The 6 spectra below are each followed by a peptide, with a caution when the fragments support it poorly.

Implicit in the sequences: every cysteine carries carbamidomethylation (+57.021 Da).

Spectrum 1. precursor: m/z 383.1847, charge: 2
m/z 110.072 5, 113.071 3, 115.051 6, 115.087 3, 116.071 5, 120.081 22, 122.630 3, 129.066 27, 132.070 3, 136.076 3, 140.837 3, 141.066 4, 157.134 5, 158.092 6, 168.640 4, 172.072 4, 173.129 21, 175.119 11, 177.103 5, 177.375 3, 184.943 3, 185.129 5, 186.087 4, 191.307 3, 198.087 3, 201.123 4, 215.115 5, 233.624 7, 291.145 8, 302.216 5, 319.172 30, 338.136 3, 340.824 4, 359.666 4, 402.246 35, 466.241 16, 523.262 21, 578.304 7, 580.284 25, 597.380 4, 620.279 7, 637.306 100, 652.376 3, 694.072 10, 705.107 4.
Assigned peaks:
| m/z | ion |
|---|---|
| 115.05 | internal GG |
| 120.08 | imm. F |
| 129.07 | b2 |
| 158.09 | a3 |
| 172.07 | internal GGG |
| 175.12 | y1 |
| 186.09 | b3 |
| 233.62 | y4^2 |
| 319.17 | y3 |
| 466.24 | y4 |
| 523.26 | y5 |
| 580.28 | y6 |
| 620.28 | y7-17 |
| 637.31 | y7 |
Best hit: GAGGGFGSR
Estimated confidence: 0.99
Calculated monoisotopic mass: 764.3566 Da | Explained intensity: 61% | Precursor neutral mass: 764.355 Da | Peptide ends: one end was not made by the enzyme

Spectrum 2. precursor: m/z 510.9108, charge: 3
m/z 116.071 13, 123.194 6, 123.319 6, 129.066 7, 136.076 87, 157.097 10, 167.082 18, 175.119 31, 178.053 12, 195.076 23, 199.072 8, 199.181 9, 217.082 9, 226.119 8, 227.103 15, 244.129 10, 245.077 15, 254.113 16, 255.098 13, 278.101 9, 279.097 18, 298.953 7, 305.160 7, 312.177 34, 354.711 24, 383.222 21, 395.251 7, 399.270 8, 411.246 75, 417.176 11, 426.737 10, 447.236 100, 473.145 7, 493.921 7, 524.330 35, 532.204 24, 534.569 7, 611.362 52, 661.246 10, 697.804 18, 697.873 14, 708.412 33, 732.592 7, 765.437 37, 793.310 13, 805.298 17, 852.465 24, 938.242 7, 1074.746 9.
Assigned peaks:
| m/z | ion |
|---|---|
| 136.08 | imm. Y |
| 175.12 | y1 |
| 217.08 | internal DE-28 |
| 245.08 | internal DE |
| 279.10 | internal YD |
| 312.18 | y2 |
| 354.71 | y6^2 |
| 383.22 | y7^2 |
| 411.25 | y3 |
| 524.33 | y4 |
| 611.36 | y5 |
| 708.41 | y6 |
| 765.44 | y7 |
| 805.30 | b7-18 |
Best hit: QEYDETGPSIVHR
Estimated confidence: 0.70
Also possible: QEYEESGPSIVHR (confidence 0.20)
Another sequence also explains some of the peaks.
Precursor neutral mass: 1529.711 Da

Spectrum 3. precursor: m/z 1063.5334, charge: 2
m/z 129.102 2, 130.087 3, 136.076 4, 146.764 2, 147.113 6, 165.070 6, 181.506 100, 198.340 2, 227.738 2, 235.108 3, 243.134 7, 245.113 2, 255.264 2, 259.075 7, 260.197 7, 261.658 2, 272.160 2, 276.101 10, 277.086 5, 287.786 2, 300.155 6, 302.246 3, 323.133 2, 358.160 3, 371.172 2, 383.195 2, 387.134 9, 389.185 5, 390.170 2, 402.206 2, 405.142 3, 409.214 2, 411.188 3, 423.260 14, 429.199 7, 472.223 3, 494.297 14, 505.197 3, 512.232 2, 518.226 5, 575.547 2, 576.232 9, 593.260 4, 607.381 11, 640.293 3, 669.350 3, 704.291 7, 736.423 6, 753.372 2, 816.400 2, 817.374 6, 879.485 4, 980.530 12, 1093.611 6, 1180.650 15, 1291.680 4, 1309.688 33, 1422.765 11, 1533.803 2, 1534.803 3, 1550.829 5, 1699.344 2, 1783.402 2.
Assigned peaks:
| m/z | ion |
|---|---|
| 129.10 | y1-18 |
| 130.09 | y1-17 |
| 136.08 | imm. Y |
| 147.11 | y1 |
| 235.11 | internal AY |
| 243.13 | internal LE |
| 245.11 | internal TE[Methyl] |
| 259.08 | internal EM[Oxidation]-18 |
| 260.20 | y2 |
| 272.16 | a3 |
| 276.10 | internal M[Oxidation]Q |
| 277.09 | internal EM[Oxidation] |
| 300.16 | b3 |
| 358.16 | internal DLE |
| 387.13 | internal EM[Oxidation]Q-18 |
| 389.19 | internal M[Oxidation]QI |
| 390.17 | internal LEM[Oxidation] |
| 405.14 | internal EM[Oxidation]Q |
| 411.19 | b4-18 |
| 423.26 | y3 |
| 429.20 | b4 |
| 494.30 | y4 |
| 505.20 | internal DLEM[Oxidation] |
| 512.23 | b5-64 |
| 518.23 | internal LEM[Oxidation]Q |
| 576.23 | b5 |
| 607.38 | y5 |
| 640.29 | b6-64 |
| 704.29 | b6 |
| 736.42 | y6 |
| 817.37 | b7 |
| 879.49 | y7 |
| 980.53 | y8 |
| 1093.61 | y9 |
| 1180.65 | y10 |
| 1291.68 | y11-18 |
| 1309.69 | y11 |
| 1422.77 | y12 |
| 1533.80 | y13-17 |
| 1534.80 | y13-17 isotope |
| 1550.83 | y13 |
Best hit: ADLEM[Oxidation]QIESLTE[Methyl]ELAYLK
Estimated confidence: 0.85
Also possible: another sequence or form (confidence 0.15)
Calculated monoisotopic mass: 2125.0501 Da | Explained intensity: 64% | Precursor neutral mass: 2125.052 Da

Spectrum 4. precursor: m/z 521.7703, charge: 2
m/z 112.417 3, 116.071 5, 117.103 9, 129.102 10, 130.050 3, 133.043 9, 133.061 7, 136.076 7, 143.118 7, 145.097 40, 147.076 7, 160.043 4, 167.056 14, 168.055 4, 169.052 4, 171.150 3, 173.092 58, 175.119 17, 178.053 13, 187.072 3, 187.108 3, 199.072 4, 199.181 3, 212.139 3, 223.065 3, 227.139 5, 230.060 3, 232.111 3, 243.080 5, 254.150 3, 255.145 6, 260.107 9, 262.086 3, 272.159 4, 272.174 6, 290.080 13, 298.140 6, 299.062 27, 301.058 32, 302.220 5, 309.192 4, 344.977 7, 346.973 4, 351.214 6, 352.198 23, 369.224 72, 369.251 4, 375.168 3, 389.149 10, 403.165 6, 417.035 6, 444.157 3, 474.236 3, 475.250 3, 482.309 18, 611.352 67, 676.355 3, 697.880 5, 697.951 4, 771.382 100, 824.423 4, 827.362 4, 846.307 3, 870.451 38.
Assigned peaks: nothing assigned
Best hit: unidentified
Precursor neutral mass: 1041.526 Da

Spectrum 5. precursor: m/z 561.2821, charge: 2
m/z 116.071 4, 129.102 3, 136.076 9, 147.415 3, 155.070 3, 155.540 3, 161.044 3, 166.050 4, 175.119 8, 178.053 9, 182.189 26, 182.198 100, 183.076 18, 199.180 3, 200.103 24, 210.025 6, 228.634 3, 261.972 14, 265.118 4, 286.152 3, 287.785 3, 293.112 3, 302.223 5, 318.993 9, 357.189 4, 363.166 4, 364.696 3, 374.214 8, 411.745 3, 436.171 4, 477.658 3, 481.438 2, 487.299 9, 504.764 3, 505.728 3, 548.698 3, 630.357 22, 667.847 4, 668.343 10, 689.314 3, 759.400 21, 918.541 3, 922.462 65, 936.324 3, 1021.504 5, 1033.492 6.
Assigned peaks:
| m/z | ion |
|---|---|
| 136.08 | imm. Y |
| 175.12 | y1 |
| 183.08 | b2-17 |
| 200.10 | b2 |
| 265.12 | internal YE-28 |
| 286.15 | y2-17 |
| 293.11 | internal YE |
| 357.19 | y3-17 |
| 363.17 | b3 |
| 374.21 | y3 |
| 436.17 | internal YEE[Methyl] |
| 487.30 | y4 |
| 630.36 | y5 |
| 759.40 | y6 |
| 922.46 | y7 |
| 1033.49 | y8-17 |
Best hit: AQYEE[Methyl]IAQR
Estimated confidence: 0.90
Calculated monoisotopic mass: 1120.5513 Da | Explained intensity: 46% | Precursor neutral mass: 1120.550 Da

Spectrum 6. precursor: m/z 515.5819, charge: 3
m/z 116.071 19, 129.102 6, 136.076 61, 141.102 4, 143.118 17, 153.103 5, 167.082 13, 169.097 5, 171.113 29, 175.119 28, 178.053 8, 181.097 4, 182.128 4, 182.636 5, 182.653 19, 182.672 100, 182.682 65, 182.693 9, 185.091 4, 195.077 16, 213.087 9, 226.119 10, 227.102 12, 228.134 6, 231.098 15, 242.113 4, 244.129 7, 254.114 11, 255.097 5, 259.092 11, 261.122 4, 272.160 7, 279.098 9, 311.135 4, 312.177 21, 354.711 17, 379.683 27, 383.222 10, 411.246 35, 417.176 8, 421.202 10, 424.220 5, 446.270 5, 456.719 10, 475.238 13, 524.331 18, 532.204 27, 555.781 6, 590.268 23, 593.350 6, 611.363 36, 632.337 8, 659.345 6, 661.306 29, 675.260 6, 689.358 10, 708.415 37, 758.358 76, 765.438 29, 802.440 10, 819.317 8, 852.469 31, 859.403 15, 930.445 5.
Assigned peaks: nothing assigned
Best hit: none found
Precursor neutral mass: 1543.724 Da

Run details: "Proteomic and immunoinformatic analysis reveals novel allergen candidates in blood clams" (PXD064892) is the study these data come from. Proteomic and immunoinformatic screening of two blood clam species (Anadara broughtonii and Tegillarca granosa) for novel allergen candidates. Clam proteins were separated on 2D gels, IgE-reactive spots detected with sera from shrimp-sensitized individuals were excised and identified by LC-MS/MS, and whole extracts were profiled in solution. The protease here was trypsin. MS used: Orbitrap Exploris 240.